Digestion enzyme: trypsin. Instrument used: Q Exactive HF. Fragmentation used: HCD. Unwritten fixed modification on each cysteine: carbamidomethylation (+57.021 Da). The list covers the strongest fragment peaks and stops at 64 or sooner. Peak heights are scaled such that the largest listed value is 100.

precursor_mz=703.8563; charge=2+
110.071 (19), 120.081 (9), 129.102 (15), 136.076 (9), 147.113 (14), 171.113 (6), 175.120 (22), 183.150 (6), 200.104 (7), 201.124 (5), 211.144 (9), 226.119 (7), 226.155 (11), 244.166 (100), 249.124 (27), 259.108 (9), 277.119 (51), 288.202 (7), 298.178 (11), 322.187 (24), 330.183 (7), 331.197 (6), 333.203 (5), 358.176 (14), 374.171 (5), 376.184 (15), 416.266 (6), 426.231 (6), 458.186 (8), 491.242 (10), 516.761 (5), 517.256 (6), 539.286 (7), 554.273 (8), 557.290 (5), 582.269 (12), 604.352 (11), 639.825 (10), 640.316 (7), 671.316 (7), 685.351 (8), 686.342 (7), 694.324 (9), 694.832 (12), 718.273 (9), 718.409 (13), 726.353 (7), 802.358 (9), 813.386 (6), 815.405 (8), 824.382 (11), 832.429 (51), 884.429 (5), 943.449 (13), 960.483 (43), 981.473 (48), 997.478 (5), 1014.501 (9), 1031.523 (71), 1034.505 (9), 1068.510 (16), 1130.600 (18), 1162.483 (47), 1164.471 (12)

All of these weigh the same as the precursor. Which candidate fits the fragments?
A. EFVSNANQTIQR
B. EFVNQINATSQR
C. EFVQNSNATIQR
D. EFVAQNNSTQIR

D
How many b and y ions does each candidate match? 6 for A, 5 for B, 6 for C and 10 for D.

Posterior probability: 99%
Annotated peaks:
1031.52,y9
277.12,b2
832.43,y7
960.48,y8
249.12,a2
175.12,y1
1130.60,y10
376.18,b3
358.18,b3-18
943.45,y8-17
604.35,y5
1014.50,y9-17
259.11,b2-18
120.08,immonium F
815.41,y7-17
200.10,int(AQ)
288.20,y2
671.32,b6-18
416.27,y3
171.11,int(VA)
557.29,y10-17^2